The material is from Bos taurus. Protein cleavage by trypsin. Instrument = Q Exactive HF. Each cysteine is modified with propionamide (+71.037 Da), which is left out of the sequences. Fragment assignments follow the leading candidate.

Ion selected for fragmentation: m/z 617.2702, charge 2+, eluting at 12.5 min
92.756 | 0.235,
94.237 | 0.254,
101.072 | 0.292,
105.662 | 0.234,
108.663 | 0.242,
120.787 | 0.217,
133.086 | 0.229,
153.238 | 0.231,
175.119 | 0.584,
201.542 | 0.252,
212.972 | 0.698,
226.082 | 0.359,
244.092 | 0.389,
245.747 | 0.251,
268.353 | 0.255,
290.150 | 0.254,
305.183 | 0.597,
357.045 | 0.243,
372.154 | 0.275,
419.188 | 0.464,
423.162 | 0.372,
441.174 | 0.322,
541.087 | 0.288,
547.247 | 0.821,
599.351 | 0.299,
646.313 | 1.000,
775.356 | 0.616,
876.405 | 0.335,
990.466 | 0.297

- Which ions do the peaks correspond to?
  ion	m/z
y5	646.313
y4	547.247
y6	775.356
y1	175.119
y3	419.188
b2	244.092
b2-18	226.082
y7	876.405
b4-18	441.174
immonium Q	101.072

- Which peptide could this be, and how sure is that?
  ENNTEVQEDR
Reliability: high, 99%

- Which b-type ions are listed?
  b2.

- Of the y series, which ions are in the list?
  y1, y3, y4, y5, y6 and y7.

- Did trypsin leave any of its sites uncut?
  There are none.

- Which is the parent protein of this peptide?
  A-kinase anchoring protein 9 (AKAP9, A0A3Q1MK49), residues 2897 to 2906.